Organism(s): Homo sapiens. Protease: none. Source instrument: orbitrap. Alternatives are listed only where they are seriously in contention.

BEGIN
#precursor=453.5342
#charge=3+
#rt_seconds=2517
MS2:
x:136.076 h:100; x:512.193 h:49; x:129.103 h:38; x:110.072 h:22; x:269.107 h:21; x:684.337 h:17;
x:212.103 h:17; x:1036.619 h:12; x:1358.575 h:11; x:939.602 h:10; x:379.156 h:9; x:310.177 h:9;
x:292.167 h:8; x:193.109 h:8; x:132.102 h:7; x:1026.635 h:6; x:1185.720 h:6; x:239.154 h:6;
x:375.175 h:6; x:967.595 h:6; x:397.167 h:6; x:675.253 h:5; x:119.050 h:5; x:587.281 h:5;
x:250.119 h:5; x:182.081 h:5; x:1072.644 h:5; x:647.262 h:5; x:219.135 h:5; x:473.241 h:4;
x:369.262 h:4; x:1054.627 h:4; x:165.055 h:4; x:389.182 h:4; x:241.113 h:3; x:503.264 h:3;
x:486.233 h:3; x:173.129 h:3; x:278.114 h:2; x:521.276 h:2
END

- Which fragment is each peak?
  182.081,y1 +Y
310.177,y2 +K
473.241,y3 +Y
587.281,y4 +N
684.337,y5 +P
269.107,b2 +HM
397.167,b3 +Q
512.193,b4 +D
675.253,b5 +Y
292.167,y2-H2O
379.156,b3-H2O
241.113,a2
647.262,a5
212.103,PN internal
250.119,NY-CO internal
278.114,NY internal
503.264,PNYK internal
110.072,imm H
136.076,imm Y

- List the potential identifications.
  HMQDYPNYKY
Reliability: very high
Runners-up: none

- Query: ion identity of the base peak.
  m/z 136.076 = imm Y; the immonium ion of tyrosine.

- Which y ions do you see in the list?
  y1, y2, y3, y4 and y5.